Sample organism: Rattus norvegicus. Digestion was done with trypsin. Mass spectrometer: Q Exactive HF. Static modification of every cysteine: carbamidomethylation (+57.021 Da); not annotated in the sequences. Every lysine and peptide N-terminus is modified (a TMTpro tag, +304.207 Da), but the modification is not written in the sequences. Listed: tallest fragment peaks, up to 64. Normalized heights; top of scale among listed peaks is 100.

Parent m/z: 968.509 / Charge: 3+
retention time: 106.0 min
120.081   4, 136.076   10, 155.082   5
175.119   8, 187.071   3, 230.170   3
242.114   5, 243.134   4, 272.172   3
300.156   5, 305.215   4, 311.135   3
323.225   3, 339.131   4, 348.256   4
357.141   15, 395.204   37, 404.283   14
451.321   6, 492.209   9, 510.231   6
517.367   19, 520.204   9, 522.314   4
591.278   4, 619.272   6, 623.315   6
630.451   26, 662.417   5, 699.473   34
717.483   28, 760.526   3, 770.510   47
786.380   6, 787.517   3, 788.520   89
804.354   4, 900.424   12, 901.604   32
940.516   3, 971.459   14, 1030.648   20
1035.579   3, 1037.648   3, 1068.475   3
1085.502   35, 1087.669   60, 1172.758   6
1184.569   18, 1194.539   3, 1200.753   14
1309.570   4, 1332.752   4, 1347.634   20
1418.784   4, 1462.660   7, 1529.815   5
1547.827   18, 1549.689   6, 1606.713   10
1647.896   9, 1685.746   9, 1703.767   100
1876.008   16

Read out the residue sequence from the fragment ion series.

At charge 3+, a precursor m/z of 968.509 gives a neutral mass of 2902.505 Da.

The y series goes from the C-terminus, and its starting value is water plus a proton (19.018):
y1 175.119: +156.101 = R
y3 395.204: +220.085 = perhaps G + Y (order unknown)
y4 510.231: +115.027 = D
y5 623.315: +113.084 = L/I
y6 786.380: +163.065 = Y
y7 900.424: +114.044 = N
y8 971.459: +71.035 = A
y9 1085.502: +114.043 = N
y10 1184.569: +99.067 = V
y11 1347.634: +163.065 = Y
y12 1462.660: +115.026 = D
y13 1549.689: +87.029 = S
y14 1606.713: +57.024 = G
y15 1703.767: +97.054 = P
Taking the last y ion from MH+ leaves 1199.75 = a gap (residues unknown)

b fragments, read from the N-terminus, starting with one proton (1.007):
b1 404.283: +403.276 = V with the terminal +304.21
b2 517.367: +113.084 = L/I
b3 630.451: +113.084 = L/I
b4 717.483: +87.032 = S
b5 788.520: +71.037 = A
b6 901.604: +113.084 = L/I
b7 1030.648: +129.044 = E
b8 1087.669: +57.021 = G
b9 1200.753: +113.084 = L/I

From these steps alone: VLLSALEGLPGSDYVNANYLD{220.085}R. Leu and Ile weigh the same, so both are written L.

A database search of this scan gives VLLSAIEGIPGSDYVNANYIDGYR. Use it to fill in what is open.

The gap of 220.085 is GY, calculated 220.085.
Calculated mass 2902.504 Da; observed 2902.505 Da.

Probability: 99%
Fragment matches: y(15) = 1703.767; b(5) = 788.520; b(8) = 1087.669; b(5)-H2O = 770.510; y(3) = 395.204; y(9) = 1085.502; b(4)-H2O = 699.473; b(6) = 901.604; b(4) = 717.483; b(3) = 630.451; y(11) = 1347.634; b(7) = 1030.648; b(2) = 517.367; y(10) = 1184.569; internal PGSD = 357.141; b(1) = 404.283; y(8) = 971.459; b(9) = 1200.753; y(7) = 900.424; y(14) = 1606.713; imm(Y) = 136.076; internal DYVN = 492.209; internal PGSDY = 520.204; y(15)-H2O = 1685.746; y(1) = 175.119; y(12) = 1462.660; internal PGSDYV = 619.272; y(6) = 786.380; a(9) = 1172.758; y(4) = 510.231; y(13) = 1549.689; y(5) = 623.315; internal IEG = 300.156; internal PG = 155.082; internal PGS = 242.114; internal IE = 243.134; intact tag = 305.215; y(9)-NH3 = 1068.475; a(5) = 760.526; internal EG = 187.071